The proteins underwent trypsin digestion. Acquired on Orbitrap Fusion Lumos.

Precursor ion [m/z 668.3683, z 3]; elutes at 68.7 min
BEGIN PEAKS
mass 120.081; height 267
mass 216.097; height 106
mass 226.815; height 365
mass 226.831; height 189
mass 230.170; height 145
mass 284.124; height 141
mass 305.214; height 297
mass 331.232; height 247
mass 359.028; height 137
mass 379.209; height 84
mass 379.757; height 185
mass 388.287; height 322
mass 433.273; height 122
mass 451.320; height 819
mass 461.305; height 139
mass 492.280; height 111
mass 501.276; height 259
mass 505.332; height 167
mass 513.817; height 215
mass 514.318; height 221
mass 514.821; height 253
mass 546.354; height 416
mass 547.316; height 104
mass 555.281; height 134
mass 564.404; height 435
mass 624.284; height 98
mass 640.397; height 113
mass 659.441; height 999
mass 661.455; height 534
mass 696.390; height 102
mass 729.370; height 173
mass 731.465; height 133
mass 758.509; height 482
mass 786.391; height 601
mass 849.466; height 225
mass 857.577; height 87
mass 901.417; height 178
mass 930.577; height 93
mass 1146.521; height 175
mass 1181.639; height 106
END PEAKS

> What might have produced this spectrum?
1. (+304.21)-GAILVVSSADGPMPQTR, 0.99

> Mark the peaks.
cleaved tag at 305.214, b2 at 433.273, y4 at 501.276, b3 at 546.354, b4 at 659.441, y6 at 729.370, b5 at 758.509, y7 at 786.391, b6 at 857.577, y8 at 901.417, y11 at 1146.521

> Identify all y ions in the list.
y4, y6, y7, y8 and y11.

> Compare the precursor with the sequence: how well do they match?
m/z calculated: 668.3687. Resulting error: -0.6 ppm.